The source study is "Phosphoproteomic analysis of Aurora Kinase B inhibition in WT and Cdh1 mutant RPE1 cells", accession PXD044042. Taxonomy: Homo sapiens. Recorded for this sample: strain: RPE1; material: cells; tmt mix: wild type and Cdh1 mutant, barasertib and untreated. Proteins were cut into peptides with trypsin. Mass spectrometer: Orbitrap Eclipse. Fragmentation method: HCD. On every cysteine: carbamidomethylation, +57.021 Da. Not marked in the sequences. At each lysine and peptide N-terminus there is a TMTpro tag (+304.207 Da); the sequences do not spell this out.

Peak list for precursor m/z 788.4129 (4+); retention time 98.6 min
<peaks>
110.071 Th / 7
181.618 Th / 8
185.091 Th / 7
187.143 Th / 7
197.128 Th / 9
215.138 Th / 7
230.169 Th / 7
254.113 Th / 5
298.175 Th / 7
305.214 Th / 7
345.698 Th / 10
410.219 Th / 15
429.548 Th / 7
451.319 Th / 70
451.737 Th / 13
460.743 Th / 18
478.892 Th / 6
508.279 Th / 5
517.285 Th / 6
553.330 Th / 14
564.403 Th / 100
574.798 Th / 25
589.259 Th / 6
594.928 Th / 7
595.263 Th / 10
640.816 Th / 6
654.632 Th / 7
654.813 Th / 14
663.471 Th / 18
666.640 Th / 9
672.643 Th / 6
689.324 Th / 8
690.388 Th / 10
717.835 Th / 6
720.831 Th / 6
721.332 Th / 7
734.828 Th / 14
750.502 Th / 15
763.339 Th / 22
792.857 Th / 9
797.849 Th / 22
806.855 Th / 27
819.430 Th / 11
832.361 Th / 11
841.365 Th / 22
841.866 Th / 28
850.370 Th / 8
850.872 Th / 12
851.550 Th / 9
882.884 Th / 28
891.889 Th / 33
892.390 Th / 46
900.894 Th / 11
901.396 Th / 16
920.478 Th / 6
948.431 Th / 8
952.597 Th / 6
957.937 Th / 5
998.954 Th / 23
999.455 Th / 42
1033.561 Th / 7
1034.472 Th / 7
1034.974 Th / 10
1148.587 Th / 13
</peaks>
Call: TFHETLDCCGSSTLTALTTSVLK
Match confidence: confident
Next best: none
Elemental formula: C123[13C]14H226N30[15N]4O45S2
Calculated mass: 3149.6234 Da
Precursor mass error: -0.3 ppm
Matched intensity: 81%
Bond coverage: 18 of 22
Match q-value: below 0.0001
Protein: CD81 antigen (CD81, P60033)
Residues: 149-171
Organism: Homo sapiens
Ion assignments: y2 at 564.403, y1 at 451.319, b13-H2O++ isotope at 892.390, b15-H2O++ isotope at 999.455, b13-H2O++ at 891.889, b12-H2O++ isotope at 841.866, b11++ at 806.855, b7++ at 574.798, b15-H2O++ at 998.954, b12-H2O++ at 841.365, b10++ at 763.339, b11-H2O++ at 797.849, b5++ at 460.743, y3 at 663.471, b13++ isotope at 901.396, y4 at 750.502, b4++ at 410.219, b8++ at 654.813, b2 at 553.330, b9++ at 734.828, b5-H2O++ at 451.737, b7 at 1148.587, b12++ isotope at 850.872, b13++ at 900.894, b4 at 819.430, b3++ at 345.698, b3 at 690.388, b16-H2O++ isotope at 1034.974, y5 at 851.550, internal TL-H2O at 197.128, b14-H2O++ at 948.431, b12++ at 850.370, Imm-H at 110.071, internal TL-CO at 187.143, intact tag at 305.214, internal TL at 215.138, b6 at 1033.561, b16-H2O++ at 1034.472, b6++ at 517.285, b5 at 920.478, y6 at 952.597, b6-H2O++ at 508.279